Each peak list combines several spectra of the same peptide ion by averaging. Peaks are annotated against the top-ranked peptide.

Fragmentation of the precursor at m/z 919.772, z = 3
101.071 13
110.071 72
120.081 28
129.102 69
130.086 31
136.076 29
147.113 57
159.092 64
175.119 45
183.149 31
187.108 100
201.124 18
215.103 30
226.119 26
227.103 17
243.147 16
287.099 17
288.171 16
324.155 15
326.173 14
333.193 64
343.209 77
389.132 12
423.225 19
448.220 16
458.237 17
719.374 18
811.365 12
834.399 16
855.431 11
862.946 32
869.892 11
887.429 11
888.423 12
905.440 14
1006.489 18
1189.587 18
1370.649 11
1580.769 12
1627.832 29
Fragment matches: 147.113 = y1 +K | 333.193 = y2 +W | 448.220 = y3 +D | 719.374 = y6 +GTL | 834.399 = y7 +N[Deamidated] | 905.440 = y8 +A | 1006.489 = y9 +T | 215.103 = b2 +DV | 1370.649 = b13 | 129.102 = y1-H2O | 130.086 = y1-NH3 | 887.429 = y8-H2O | 187.108 = a2 | 201.124 = int(LS) | 243.147 = int(NK) | 326.173 = int(DLP) | 389.132 = int(SN[Deamidated]GE) | 110.071 = immonium H | 120.081 = immonium F | 159.092 = immonium W | 888.423 = y8-H2O iso1
First choice: DVSN[Deamidated]GENKPLSDLPFHTAN[Deamidated]GTLDWK (confidence 0.75); alternatively DVSNGEN[Deamidated]KPLSDLPFHTAN[Deamidated]GTLDWK (confidence 0.15)
The peaks do not settle the modification site.
From protein: Colicin I receptor (cirA, P17315)
Location: 556-580

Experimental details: Sample: Escherichia coli. Fragment ions were generated by HCD.